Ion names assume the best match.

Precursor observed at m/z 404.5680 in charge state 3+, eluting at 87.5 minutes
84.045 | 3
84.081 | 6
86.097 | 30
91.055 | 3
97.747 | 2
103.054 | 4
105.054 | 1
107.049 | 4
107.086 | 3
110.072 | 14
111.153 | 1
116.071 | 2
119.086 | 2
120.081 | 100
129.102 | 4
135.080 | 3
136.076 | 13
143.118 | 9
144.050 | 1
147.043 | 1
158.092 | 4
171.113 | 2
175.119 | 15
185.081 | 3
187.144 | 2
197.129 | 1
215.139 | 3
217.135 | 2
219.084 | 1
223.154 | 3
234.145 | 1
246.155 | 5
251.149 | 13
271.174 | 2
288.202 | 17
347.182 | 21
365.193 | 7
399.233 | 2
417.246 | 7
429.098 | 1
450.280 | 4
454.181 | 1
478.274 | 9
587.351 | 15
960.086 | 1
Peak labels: y1 at 175.119, y2 at 288.202, y3 at 417.246, y5 at 587.351, b2 at 251.149, b3 at 365.193, b4 at 478.274, y1-17 at 158.092, y2-17 at 271.174, y3-18 at 399.233, b3-18 at 347.182, a2 at 223.154, a4 at 450.280, internal-GL-28 at 143.118, internal-GL at 171.113, immonium E-18 at 84.045, immonium L/I at 86.097, immonium H at 110.072, immonium F at 120.081
Match: HLNLFGLEIR, probability 99%
Elemental formula: C56H90N16O14 | Error: -0.1 ppm | Explained intensity: 79% | Backbone bonds with an ion: 7 of 9 | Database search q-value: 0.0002 | From protein: Putative alp7A (BG04_5864, A0A0B6AWW0) | Organism: Priestia megaterium | Measured neutral mass: 1210.682 Da

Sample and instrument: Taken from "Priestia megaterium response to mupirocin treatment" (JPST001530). The specimen is from Priestia megaterium NBRC 15308 = ATCC 14581. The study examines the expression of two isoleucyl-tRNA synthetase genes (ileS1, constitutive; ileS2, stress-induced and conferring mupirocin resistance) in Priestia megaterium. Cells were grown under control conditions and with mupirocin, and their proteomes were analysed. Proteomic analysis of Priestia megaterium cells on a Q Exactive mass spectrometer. Sample details: strain: NBRC 15308 (ATCC 14581). Digestion was done with trypsin. The instrument used was Q Exactive.